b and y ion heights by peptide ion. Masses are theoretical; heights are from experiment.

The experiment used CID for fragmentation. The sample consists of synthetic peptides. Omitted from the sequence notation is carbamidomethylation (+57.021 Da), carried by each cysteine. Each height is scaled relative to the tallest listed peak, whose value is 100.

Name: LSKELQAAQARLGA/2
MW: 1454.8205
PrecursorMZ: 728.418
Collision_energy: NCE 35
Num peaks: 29
260.16 1 y3
329.22 8 b3
416.26 22 y4
443.25 2 y9^2+
458.26 32 b4
485.27 2 b9^2+
487.30 41 y5
499.79 4 y10^2+
520.79 1 b10^2+
564.31 3 y11^2+
571.34 25 b5
598.84 49 b11^2+
615.36 51 y6
628.36 61 y12^2+
655.38 47 b12^2+
671.88 38 y13^2+
683.89 31 b13^2+
686.39 79 y7
699.40 34 b6
757.43 100 y8
770.44 23 b7
841.48 24 b8
885.49 84 y9
969.54 21 b9
998.57 83 y10
1040.57 15 b10
1127.62 57 y11
1196.67 4 b11
1255.71 2 y12

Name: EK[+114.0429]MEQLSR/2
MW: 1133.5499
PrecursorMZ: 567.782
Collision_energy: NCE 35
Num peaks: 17
175.12 21 y1
252.15 1 y4^2+
262.15 74 y2
316.67 1 y5^2+
372.19 19 b2
375.24 68 y3
380.67 5 b5^2+
382.19 3 y6^2+
437.21 9 b6^2+
480.73 9 b7^2+
503.29 90 y4
632.34 71 y5
760.33 14 b5
763.38 100 y6
873.41 16 b6
960.45 9 b7
1005.51 6 y7

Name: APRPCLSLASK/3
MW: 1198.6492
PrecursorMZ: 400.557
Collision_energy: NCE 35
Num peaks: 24
147.11 3 y1
169.10 3 b2
209.64 3 y4^2+
234.14 7 y2
253.15 12 y5^2+
291.64 31 b5^2+
305.18 41 y3
309.69 4 y6^2+
325.20 4 b3
348.19 38 b6^2+
389.71 3 y7^2+
391.70 51 b7^2+
418.27 42 y4
438.24 10 y8^2+
448.24 14 b8^2+
483.76 5 b9^2+
505.30 100 y5
516.29 49 y9^2+
527.28 3 b10^2+
564.81 74 y10^2+
582.28 31 b5
618.38 19 y6
695.37 13 b6
782.40 4 b7

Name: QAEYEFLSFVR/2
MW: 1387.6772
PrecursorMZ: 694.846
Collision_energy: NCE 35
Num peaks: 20
200.10 1 b2
274.19 10 y2
311.19 2 y5^2+
329.15 7 b3
421.26 37 y3
492.21 5 b4
508.29 100 y4
530.78 6 y8^2+
595.30 5 y9^2+
621.25 58 b5
630.82 2 y10^2+
768.32 79 b6
881.40 12 b7
897.48 44 y7
968.44 7 b8
1060.55 30 y8
1115.50 2 b9
1189.59 19 y9
1214.57 6 b10
1260.63 1 y10

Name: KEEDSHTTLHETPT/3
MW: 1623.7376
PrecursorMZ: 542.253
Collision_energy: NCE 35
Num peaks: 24
217.12 53 y2
258.14 1 b2
318.17 5 y3
363.66 6 b6^2+
414.18 5 b7^2+
447.21 3 y4
450.23 3 y8^2+
464.70 9 b8^2+
502.21 33 b4
518.76 8 y9^2+
562.27 25 y10^2+
584.27 2 y5
589.25 1 b5
589.78 13 b10^2+
619.79 1 y11^2+
654.30 40 b11^2+
684.31 3 y12^2+
697.35 3 y6
704.82 100 b12^2+
726.31 3 b6
748.83 14 y13^2+
798.40 2 y7
899.45 3 y8
1041.48 2 b9

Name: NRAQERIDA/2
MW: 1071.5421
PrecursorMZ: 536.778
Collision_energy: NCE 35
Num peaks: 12
205.08 2 y2
271.15 3 b2
378.20 10 b6^2+
434.74 3 b7^2+
470.25 7 b4
474.27 8 y4
479.76 1 y8^2+
492.25 100 b8^2+
599.29 7 b5
603.31 2 y5
731.37 3 y6
802.41 8 y7

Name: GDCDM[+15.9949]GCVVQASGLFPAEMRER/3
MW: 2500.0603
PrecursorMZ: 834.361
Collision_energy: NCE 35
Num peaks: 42
296.16 3 y4^2+
304.16 2 y2
333.09 3 b3
360.68 2 y5^2+
396.20 3 y6^2+
444.72 37 y7^2+
448.11 4 b4
460.26 3 y3
518.26 20 y8^2+
574.80 6 y9^2+
591.30 6 y4
595.15 7 b5
603.31 17 y10^2+
646.82 18 y11^2+
652.17 7 b6
682.34 30 y12^2+
720.35 11 y5
746.37 65 y13^2+
791.38 20 y6
795.91 47 y14^2+
812.20 26 b7
845.44 39 y15^2+
888.44 3 y7
911.27 9 b8
925.46 29 y16^2+
953.97 100 y17^2+
1010.34 11 b9
1027.48 43 y18^2+
1035.50 5 y8
1085.00 61 y19^2+
1099.46 3 b20^2+
1138.40 5 b10
1148.59 3 y9
1163.98 6 b21^2+
1165.01 9 y20^2+
1205.61 1 y10
1209.43 5 b11
1222.53 3 y21^2+
1296.47 3 b12
1353.49 1 b13
1466.57 3 b14
1613.64 4 b15

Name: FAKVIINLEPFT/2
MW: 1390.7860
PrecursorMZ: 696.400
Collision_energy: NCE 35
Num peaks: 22
267.13 6 y2
347.21 4 b3
364.19 54 y3
446.28 4 b4
493.23 13 y4
514.81 2 b9^2+
559.36 19 b5
563.34 5 b10^2+
587.35 5 y10^2+
606.31 6 y5
622.87 9 y11^2+
636.87 25 b11^2+
672.44 34 b6
720.36 14 y6
786.49 6 b7
833.44 17 y7
899.57 23 b8
946.52 3 y8
1028.61 100 b9
1045.59 4 y9
1173.69 2 y10
1272.74 1 b11

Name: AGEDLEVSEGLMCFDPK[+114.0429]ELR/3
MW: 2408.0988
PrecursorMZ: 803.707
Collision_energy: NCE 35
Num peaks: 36
258.11 1 b3
288.20 5 y2
373.14 6 b4
378.72 16 y5^2+
417.25 5 y3
436.24 3 y6^2+
486.22 13 b5
509.77 5 y7^2+
589.78 19 y8^2+
615.26 14 b6
655.30 13 y9^2+
659.38 4 y4
711.85 6 y10^2+
714.33 21 b7
740.36 26 y11^2+
756.44 35 y5
848.40 100 y13^2+
871.46 16 y6
897.93 32 y14^2+
930.41 8 b9
962.45 50 y15^2+
987.43 4 b10
996.94 3 b17^2+
1018.53 25 y7
1061.46 5 b18^2+
1076.51 37 y17^2+
1100.51 6 b11
1118.00 2 b19^2+
1141.03 6 y18^2+
1169.54 5 y19^2+
1178.56 11 y8
1231.55 4 b12
1309.60 5 y9
1391.58 1 b13
1479.71 2 y11
1653.68 2 b15

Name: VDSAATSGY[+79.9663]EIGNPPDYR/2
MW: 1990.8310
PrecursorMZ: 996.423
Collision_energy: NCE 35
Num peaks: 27
338.18 10 y2
444.21 2 b5
453.21 2 y3
550.26 3 y4
632.29 2 b7
647.31 100 y5
680.78 2 y11^2+
761.36 14 y6
774.82 2 y13^2+
810.34 3 y14^2+
818.38 20 y7
889.38 3 y16^2+
931.46 9 y8
932.34 15 b9
946.89 28 y17^2+
1060.51 5 y9
1061.38 3 b10
1174.47 8 b11
1231.49 6 b12
1345.53 60 b13
1360.56 5 y11
1442.58 4 b14
1447.59 5 y12
1548.64 4 y13
1619.67 1 y14
1654.66 4 b16
1817.73 2 b17

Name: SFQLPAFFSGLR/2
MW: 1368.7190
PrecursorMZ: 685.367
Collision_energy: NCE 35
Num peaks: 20
235.11 2 b2
345.22 2 y3
363.17 20 b3
363.70 2 y6^2+
432.26 5 y4
447.75 6 y8^2+
476.25 29 b4
504.29 1 y9^2+
568.32 15 y10^2+
573.30 2 b5
579.32 6 y5
644.34 2 b6
726.39 4 y6
791.41 4 b7
797.43 2 y7
894.48 100 y8
938.48 3 b8
1007.57 15 y9
1025.51 2 b9
1135.63 3 y10